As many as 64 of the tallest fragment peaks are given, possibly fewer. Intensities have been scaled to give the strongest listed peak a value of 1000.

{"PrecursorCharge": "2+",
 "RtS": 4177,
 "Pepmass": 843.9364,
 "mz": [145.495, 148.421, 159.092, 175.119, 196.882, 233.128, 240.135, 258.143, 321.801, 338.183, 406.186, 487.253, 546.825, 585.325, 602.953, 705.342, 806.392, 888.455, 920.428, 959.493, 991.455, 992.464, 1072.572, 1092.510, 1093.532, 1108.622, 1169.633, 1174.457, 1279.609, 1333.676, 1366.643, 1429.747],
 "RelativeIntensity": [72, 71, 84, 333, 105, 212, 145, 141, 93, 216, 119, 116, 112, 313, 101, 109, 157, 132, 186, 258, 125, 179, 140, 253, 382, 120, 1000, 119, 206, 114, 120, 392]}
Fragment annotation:
y1	175.119
y7	888.455
y8	959.493
y9	1072.572
y10	1169.633
y10²⁺	585.325
y12	1429.747
b2	258.143
b2-H2O	240.135
Proposed peptide: EKPYPIAEVEQLDR
Probability correct: 0.90
PTMs: none
Precursor mass error: -2.5 ppm
Matched intensity: 46%
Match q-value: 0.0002
Source protein: Lon protease homolog 2, peroxisomal (LONP2, Q86WA8)
Organism: Homo sapiens
Order not shown by the fragments: E1-K2, P3-Y4, E8-D13

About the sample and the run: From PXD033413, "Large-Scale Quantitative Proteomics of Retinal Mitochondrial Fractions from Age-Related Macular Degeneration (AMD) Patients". This one is from Homo sapiens. Sample details: material: retinal pigment epithelium, organelle-enriched fraction; clinical group: no AMD (Minnesota Grading System stage 1). The protease used was trypsin. Instrument | Orbitrap Fusion Lumos.